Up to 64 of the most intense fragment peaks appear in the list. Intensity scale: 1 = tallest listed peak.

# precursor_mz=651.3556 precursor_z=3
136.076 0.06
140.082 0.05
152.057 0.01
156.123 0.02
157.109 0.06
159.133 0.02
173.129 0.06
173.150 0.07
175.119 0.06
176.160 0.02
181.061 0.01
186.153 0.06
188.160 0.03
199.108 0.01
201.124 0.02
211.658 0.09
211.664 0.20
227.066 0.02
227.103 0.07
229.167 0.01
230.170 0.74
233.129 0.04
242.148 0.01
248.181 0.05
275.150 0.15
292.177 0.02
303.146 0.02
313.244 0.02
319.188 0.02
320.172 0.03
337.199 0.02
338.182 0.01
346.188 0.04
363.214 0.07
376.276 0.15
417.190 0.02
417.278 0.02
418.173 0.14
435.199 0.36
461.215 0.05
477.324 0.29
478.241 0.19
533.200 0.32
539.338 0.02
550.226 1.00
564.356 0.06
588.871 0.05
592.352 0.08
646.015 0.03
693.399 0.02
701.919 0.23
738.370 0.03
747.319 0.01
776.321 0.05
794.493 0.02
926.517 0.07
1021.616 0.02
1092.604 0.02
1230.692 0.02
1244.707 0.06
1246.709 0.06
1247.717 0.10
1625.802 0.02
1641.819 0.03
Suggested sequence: RYDDPEVQK[+229.1629]DTK[+229.1629] (99%)
Modified residues: a TMT 6/10/11-plex tag on K9 and a TMT 6/10/11-plex tag on K12
Elemental formula: C79[13C]8H140N20[15N]2O28
Bond coverage: 8 of 11
Protein match: Stress-70 protein, mitochondrial (Hspa9, P38647)
Residues: 127-138
Fragment assignments: b4 550.23, tag ion 230.17, b3 435.20, b4-NH3 533.20, y2 477.32, y8++ 701.92, y1 376.28, b3-NH3 418.17, y3 592.35, internal PEVQK[+229.1629]D 926.52, internal PE 227.10, imm(Y) 136.08, y6++ 588.87, b6 776.32, b2 320.17, b10++ 738.37, b3-H2O 417.19, a2 292.18, y5++ 539.34, b2-NH3 303.15, y8-NH3++ 693.40, internal PE-CO 199.11

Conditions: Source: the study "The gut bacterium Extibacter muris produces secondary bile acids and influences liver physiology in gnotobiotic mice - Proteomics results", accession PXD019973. Organism of origin: Mus musculus. Experimental condition: material: liver. Protein digestion was performed with trypsin. The mass spectrometer was Q Exactive HF.